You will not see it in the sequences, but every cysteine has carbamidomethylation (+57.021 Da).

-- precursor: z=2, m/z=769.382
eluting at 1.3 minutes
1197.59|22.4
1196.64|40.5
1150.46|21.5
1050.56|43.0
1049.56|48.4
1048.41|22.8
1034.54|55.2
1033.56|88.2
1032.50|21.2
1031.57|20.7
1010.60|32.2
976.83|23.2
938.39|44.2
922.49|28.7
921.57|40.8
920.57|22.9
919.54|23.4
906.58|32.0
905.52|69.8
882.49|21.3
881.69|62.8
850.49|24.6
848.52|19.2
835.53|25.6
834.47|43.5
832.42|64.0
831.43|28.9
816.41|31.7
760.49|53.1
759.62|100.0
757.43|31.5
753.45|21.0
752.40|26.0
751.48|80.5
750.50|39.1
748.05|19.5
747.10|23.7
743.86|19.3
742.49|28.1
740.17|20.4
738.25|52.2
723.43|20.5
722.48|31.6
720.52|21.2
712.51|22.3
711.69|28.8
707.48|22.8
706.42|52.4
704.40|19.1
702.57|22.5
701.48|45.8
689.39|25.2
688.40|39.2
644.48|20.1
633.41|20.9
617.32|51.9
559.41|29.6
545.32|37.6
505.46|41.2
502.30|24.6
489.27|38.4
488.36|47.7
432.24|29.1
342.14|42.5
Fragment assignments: none
Interpretation: not identified

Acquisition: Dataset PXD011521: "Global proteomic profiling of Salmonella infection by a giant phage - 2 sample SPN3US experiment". Protease: trypsin. The measurements were made on LTQ Orbitrap Velos. Fragment masses are of low resolution, good to about 0.5 m/z.